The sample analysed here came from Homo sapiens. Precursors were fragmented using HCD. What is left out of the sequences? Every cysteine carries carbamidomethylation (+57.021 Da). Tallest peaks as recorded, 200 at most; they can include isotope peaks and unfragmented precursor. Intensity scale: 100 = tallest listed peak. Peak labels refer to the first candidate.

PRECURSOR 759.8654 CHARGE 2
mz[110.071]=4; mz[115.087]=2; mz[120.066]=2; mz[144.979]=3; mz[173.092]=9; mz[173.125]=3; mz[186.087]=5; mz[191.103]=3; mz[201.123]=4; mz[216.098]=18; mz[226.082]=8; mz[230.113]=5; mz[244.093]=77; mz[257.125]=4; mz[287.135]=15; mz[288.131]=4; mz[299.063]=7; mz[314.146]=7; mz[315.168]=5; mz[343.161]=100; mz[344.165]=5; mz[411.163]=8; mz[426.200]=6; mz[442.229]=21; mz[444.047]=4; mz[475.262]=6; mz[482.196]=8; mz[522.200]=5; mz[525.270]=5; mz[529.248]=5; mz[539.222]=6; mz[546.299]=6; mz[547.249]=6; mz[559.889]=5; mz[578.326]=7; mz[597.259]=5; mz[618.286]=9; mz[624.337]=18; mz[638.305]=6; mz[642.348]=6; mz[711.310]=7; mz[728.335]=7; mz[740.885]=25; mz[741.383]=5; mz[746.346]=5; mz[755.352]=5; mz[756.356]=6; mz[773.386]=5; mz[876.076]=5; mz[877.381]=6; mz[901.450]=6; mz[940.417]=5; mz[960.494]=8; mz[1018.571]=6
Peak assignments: y1 +T = 120.066; y2 +A = 191.103; y7 = 547.249; y8 +A = 618.286; y9 +Q = 746.346; y10 +M = 877.381; b2 +NE = 244.093; b3 +V = 343.161; b4 +V = 442.229; b6 +SL = 642.348; b7 +M = 773.386; b8 +Q = 901.450; y2-H2O = 173.092; y3-H2O = 230.113; y4-H2O = 287.135; y9-H2O = 728.335; b2-H2O = 226.082; b6-H2O = 624.337; b7-NH3 = 756.356; a2 = 216.098; a3 = 315.168; internal AN = 186.087; internal SL = 201.123; internal AGGA = 257.125; internal QAN = 314.146; b3 iso1 = 344.165
Candidates, best first:
#1 NEVVSLMQANGAGGAT (very strong)
Molecular formula: C61H103N19O24S
Error: +1.2 ppm
Intensity explained: 68%
Protein match: Cyclin-dependent kinase 4 inhibitor C (CDKN2C, P42773)
Measured neutral mass: 1517.716 Da
Residues the ladder does not order: N1-E2, S5-L6, N10-G14